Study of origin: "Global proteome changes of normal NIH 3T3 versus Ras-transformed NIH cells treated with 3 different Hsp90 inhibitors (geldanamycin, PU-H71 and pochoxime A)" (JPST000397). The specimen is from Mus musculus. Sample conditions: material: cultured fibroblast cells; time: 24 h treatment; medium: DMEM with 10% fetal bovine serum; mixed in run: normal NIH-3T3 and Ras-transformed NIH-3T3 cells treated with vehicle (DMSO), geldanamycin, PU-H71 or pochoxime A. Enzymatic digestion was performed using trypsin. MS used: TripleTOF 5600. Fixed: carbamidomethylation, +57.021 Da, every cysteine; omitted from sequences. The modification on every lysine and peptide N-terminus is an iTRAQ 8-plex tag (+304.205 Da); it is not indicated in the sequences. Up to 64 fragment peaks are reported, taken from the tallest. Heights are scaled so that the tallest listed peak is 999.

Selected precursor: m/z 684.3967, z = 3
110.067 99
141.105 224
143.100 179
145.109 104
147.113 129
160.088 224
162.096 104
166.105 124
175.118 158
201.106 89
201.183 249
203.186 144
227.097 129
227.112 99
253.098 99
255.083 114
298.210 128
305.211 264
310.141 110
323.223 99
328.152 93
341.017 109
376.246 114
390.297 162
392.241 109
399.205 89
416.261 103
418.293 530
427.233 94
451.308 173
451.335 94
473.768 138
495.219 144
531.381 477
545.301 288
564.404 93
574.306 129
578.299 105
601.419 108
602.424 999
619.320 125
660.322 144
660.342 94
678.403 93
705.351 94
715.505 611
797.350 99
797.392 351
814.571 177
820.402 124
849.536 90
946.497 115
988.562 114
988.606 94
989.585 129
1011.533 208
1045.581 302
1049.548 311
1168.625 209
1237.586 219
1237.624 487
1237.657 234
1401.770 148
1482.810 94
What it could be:
- ILALVPETIHDELQR, probability 99%
PTMs: only the fixed ones
Chemical formula: C85[13C]7H155N24[15N]O27
Monoisotopic mass: 2050.1729 Da
Intensity explained: 49%
Stretches of unproven order: P6-E7, T8-I9, L13-Q14
Peaks accounted for: b3+ 602.424; b4+ 715.505; b1+ 418.293; y10+ 1237.624; b2+ 531.381; y6+ 797.392; y4+ 545.301; intact tag 305.211; y8+ 1011.533; b5+ 814.571; a1+ 390.297; y1+ 175.118; int. IHDE 495.219; y5+ 660.322; y10++ 619.320; int. PET-H2O 310.141; y3+ 416.261; y11-NH3++ 660.342; int. PET 328.152; parent-H2O+++ 678.403; y6++ 399.205